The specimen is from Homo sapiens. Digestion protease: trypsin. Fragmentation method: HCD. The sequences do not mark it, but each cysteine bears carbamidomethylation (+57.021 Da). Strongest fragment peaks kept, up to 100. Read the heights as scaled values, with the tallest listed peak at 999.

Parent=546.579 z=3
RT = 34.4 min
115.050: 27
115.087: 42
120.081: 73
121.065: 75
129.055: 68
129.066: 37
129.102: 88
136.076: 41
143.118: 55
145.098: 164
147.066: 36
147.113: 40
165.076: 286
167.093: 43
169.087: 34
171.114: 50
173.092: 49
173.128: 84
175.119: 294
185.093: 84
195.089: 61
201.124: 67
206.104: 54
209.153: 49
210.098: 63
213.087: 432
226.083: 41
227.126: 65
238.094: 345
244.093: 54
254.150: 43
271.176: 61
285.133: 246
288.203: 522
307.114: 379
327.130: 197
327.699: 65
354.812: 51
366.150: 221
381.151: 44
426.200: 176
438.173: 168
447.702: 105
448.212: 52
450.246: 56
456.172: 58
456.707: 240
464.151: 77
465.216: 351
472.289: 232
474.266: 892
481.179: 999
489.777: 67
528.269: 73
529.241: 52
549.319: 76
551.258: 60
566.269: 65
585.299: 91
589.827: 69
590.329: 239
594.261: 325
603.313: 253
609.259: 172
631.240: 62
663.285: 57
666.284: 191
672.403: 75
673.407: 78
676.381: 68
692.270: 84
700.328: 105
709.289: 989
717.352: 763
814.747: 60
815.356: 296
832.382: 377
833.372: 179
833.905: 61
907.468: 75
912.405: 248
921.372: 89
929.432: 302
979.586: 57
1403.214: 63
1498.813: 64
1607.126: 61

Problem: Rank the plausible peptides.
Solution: [Carbamyl]-GHQDLDPDNEGELR, probability 99%

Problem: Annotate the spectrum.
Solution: y1 (175.119), y2 (288.203), y4 (474.266), y5 (603.313), y6 (717.352), y7 (832.382), y8 (929.432), y8++ (465.216), b2 (238.094), b3 (366.150), b4 (481.179), b5 (594.261), b6 (709.289), b8 (921.372), y2-NH3 (271.176), y5-H2O (585.299), y6-NH3 (700.328), y7-NH3 (815.356), y8-NH3 (912.405), y8-NH3++ (456.707), b4-NH3 (464.151), b6-NH3 (692.270), a2 (210.098), a5 (566.269), DP-CO internal (185.093), DP internal (213.087), QD internal (244.093), PDN internal (327.130), HQD internal (381.151), PDNE internal (456.172)

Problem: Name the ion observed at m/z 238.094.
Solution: The ion at m/z 238.094 is b2, corresponding to the first 2 residues (GH), charge 1+.

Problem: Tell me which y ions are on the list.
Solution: y1, y2, y4, y5, y6, y7 and y8.

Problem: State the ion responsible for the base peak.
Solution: The ion b4 gives the peak at m/z 481.179; it corresponds to the first 4 residues (GHQD), charge 1+.

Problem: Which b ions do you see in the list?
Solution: b2, b3, b4, b5, b6 and b8.